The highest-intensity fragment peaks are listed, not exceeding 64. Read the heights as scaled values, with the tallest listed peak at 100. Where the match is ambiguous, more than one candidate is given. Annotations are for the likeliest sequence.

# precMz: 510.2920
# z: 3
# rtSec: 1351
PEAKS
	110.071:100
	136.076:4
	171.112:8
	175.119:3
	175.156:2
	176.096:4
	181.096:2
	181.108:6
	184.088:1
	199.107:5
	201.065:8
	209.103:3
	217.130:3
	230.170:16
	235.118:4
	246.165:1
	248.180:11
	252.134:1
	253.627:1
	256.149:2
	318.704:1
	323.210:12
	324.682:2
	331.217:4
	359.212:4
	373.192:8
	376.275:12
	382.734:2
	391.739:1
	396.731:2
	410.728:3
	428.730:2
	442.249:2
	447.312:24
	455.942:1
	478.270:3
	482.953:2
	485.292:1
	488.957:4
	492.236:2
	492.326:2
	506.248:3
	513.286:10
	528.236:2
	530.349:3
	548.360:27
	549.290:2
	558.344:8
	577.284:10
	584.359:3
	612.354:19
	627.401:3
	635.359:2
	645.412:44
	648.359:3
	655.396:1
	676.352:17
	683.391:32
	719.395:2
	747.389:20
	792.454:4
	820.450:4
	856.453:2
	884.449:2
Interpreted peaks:
y1 +K(tmt) 376.275
y2 +A 447.312
y3 +T 548.360
y4 +P 645.412
y4²⁺ 323.210
y5²⁺ +H 391.739
b1 +(tmt)-E 359.212
b2 +M(ox) 506.248
b3 +A 577.284
b4 +V 676.352
b5 +A 747.389
b6 +H 884.449
y3-H2O 530.349
y4-H2O 627.401
y5-H2O²⁺ 382.734
b2-CH4SO 442.249
b3-CH4SO 513.286
b4-CH4SO 612.354
b5-CH4SO 683.391
b6-CH4SO 820.450
a1 331.217
a3 549.290
a4 648.359
a5 719.395
a6 856.453
p-CH4SO³⁺ 488.957
int AV 171.112
int PT-H2O 181.096
int AH-CO 181.108
int PT 199.107
int AH 209.103
int HP 235.118
Imm-H 110.071
tag ion 230.170
Rank 1: (tmt)-EM(ox)AVAHPTAK(tmt)
Estimated confidence: very high
PTMs: a TMT 6/10/11-plex tag on the N-terminus, oxidation on M2 and a TMT 6/10/11-plex tag on K10
Share of listed intensity explained: 82%
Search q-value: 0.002
Protein: T-complex protein 1 subunit delta (PF3D7_1357800, C0H5I7)
Protein positions: 69-78
Residues the ladder does not order: none

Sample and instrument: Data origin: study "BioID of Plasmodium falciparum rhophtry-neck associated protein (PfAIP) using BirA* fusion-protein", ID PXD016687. The sample was sourced from Plasmodium falciparum. Conditions of this sample: material: schizont-infected erythrocytes; genotype: PfAIP-2xFKBP-GFP with mCherry-FRB-BirA* ligase; extract: streptavidin enrichment of biotinylated proteins; method: TMT labelling, nanoLC-MS/MS Q Exactive Plus, positive DDA; mixed samples: rapalog-treated and untreated. Cleaved with trypsin.